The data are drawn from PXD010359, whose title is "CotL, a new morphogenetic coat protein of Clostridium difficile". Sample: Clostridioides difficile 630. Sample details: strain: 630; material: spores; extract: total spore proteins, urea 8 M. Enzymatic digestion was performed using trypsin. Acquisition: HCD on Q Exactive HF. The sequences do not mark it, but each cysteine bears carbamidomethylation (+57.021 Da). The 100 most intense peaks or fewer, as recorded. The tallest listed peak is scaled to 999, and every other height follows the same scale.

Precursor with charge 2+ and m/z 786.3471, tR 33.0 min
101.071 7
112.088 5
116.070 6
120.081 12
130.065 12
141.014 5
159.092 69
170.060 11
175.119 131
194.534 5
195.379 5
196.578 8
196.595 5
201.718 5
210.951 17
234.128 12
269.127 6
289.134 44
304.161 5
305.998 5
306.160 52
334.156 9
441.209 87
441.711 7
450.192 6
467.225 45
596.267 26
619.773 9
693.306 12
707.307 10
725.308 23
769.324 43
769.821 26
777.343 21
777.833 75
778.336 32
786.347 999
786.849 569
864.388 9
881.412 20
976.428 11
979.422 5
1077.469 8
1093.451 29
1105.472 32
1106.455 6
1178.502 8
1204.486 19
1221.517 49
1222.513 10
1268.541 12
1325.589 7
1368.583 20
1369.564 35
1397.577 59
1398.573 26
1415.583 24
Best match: WFQNDREEYER
Conf.: near certain
Modifications: none | Formula: C69H94N20O23 | Mass error: -0.3 ppm | Bonds covered: 8 of 10 | Protein's organism: Clostridioides difficile | Stretches of unproven order: Q3-D5
Explained peaks:
imm. Q	101.071
imm. R-NH3	112.088
imm. F	120.081
imm. W	159.092
y1	175.119
y2	304.161
a2	306.160
b2	334.156
y6^2	441.209
y6^2 M+1	441.711
y3	467.225
y4	596.267
y9^2	619.773
y10^2	693.306
y5-H2O	707.307
y5	725.308
precursor-H2O^2	777.343
precursor-NH3^2	777.833
precursor-NH3^2 M+1	778.336
precursor^2	786.347
precursor^2 M+1	786.849
y6-NH3	864.388
y6	881.412
b7	976.428
a8	1077.469
y8-NH3	1093.451
b8	1105.472
y9-NH3	1221.517
y9-NH3 M+1	1222.513
b9	1268.541
y10-NH3	1368.583
b10	1397.577
b10 M+1	1398.573